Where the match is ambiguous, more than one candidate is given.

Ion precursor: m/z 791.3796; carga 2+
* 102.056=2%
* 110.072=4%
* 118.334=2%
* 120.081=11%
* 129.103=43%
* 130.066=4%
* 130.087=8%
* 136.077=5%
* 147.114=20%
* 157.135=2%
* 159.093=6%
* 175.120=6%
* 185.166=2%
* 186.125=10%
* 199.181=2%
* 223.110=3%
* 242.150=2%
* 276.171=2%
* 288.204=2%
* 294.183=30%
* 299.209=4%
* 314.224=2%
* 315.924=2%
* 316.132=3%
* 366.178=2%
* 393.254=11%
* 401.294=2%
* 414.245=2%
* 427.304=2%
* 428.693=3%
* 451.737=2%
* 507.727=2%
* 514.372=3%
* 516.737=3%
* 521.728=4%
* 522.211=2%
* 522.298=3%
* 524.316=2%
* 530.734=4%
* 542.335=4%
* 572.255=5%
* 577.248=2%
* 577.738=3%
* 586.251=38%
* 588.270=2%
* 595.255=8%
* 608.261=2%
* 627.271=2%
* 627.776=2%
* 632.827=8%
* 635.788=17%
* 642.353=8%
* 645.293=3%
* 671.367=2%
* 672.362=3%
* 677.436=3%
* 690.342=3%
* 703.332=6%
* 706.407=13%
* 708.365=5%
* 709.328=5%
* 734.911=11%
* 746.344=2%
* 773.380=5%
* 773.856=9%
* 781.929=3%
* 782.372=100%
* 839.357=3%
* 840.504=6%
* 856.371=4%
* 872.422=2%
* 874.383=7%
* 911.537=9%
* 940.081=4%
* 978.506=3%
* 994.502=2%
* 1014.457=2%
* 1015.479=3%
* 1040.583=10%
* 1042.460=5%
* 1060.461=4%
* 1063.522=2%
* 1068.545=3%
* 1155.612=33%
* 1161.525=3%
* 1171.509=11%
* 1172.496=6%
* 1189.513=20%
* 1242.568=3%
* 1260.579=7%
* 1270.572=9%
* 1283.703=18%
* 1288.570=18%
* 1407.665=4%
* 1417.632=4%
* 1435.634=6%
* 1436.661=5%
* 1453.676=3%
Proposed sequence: W(ox)DRNTGQWEVFK
How sure: 90%
Not ruled out: none
Modifications: oxidation on W1
Theoretical neutral mass: 1580.7372 Da
Intensity explained: 61%
Bonds covered: 8 of 11
Protein match: Adenylylsulfate reductase subunit A (SAMN02745219_03058, A0A1M6L506)
Stretches of unproven order: R3-N4, T5-Q7
Assignments: {"parent-H2O²⁺": 782.372, "y1-H2O": 129.103, "b9-H2O²⁺": 586.251, "y2": 294.183, "b9": 1189.513, "y1": 147.114, "b10": 1288.570, "b10-H2O²⁺": 635.788, "b9-H2O": 1171.509, "y3": 393.254, "F immonium": 120.081, "b10-H2O": 1270.572, "y10²⁺": 632.827, "y1-NH3": 130.087, "b9²⁺": 595.255, "b7": 874.383, "a10": 1260.579, "b9-NH3": 1172.496, "W immonium": 159.093, "b11": 1435.634, "b8-H2O": 1042.460, "y5": 708.365, "b11-H2O²⁺": 709.328, "b11-H2O": 1417.632, "b8-H2O²⁺": 521.728, "b8": 1060.461, "b7-H2O": 856.371, "b8²⁺": 530.734, "y4": 522.298, "y11²⁺": 690.342, "internal-WE": 316.132, "b7-H2O²⁺": 428.693, "y2-H2O": 276.171, "E immonium": 102.056, "y8": 994.502}

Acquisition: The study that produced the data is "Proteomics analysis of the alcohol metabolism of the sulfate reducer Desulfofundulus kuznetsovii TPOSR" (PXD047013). The sample was taken from Desulfofundulus sp. TPOSR. Experimental condition: strain: TPOSR (DSM 110707); genome: GCF_011393055.1; material: cells; treatment: lactate (20 mM) as electron donor; time: mid-exponential phase. Protease for the digest: trypsin. Instrument used: Orbitrap Exploris 480. Fragmentation used: HCD.